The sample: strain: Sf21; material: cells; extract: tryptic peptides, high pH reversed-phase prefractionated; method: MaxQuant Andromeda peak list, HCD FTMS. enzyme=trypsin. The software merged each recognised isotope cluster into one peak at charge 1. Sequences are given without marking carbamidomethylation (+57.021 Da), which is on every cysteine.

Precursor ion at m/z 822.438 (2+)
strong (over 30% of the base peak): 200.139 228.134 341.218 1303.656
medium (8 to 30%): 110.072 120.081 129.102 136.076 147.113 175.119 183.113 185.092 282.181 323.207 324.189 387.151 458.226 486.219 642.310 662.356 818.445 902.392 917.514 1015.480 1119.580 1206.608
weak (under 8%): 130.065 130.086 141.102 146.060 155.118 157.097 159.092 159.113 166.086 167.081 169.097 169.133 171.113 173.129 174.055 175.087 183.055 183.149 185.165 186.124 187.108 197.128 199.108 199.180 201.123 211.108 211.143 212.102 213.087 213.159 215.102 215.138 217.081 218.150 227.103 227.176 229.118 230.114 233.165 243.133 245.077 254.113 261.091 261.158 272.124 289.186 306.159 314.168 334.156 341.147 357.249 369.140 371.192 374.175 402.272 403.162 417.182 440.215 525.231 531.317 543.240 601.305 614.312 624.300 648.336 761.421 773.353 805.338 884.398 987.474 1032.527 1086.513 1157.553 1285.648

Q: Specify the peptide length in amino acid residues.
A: 16 residues long.

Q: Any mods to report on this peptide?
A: Negative.

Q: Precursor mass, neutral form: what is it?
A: Taking the proton mass 1.00728 off the m/z and then multiplying by 2 gives 1642.861 Da.

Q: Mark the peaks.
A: 147.113 is y1 +K | 218.150 is y2 +A | 289.186 is y3 +A | 402.272 is y4 +L | 531.317 is y5 +E | 662.356 is y6 +M | 761.421 is y7 +V | 818.445 is y8 +G | 917.514 is y9 +V | 1119.580 is y11 +SD | 1206.608 is y12 +S | 1303.656 is y13 +P | 228.134 is b2 +NL | 341.218 is b3 +L | 129.102 is y1-H2O | 130.086 is y1-NH3 | 201.123 is y2-NH3 | 1285.648 is y13-H2O | 211.108 is b2-NH3 | 323.207 is b3-H2O | 324.189 is b3-NH3 | 200.139 is a2 | 157.097 is int. VG | 167.081 is int. PS-H2O | 183.149 is int. LP-CO | 185.092 is int. PS | 187.108 is int. DV-CO | 199.180 is int. LL-CO | 211.143 is int. LP | 215.102 is int. DV | 215.138 is int. EL-CO | 227.176 is int. LL | 243.133 is int. EL | 254.113 is int. PSS-H2O | 261.091 is int. ME | 272.124 is int. PSS | 314.168 is int. ELA | 371.192 is int. DVGV | 374.175 is int. MEL | 387.151 is int. PSSD | 417.182 is int. GVME | 486.219 is int. PSSDV | 543.240 is int. PSSDVG

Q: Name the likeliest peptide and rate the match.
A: NLLPSSDVGVMELAAK (99%)

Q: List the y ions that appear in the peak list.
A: y1, y2, y3, y4, y5, y6, y7, y8, y9, y11, y12 and y13.

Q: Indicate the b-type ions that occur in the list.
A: b2 and b3.

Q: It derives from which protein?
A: Serine/threonine-protein kinase TOR (SFRICE_000979, A0A2H1WT31, Spodoptera frugiperda), residues 97 to 112; the same sequence is also encoded elsewhere (other genes: 2).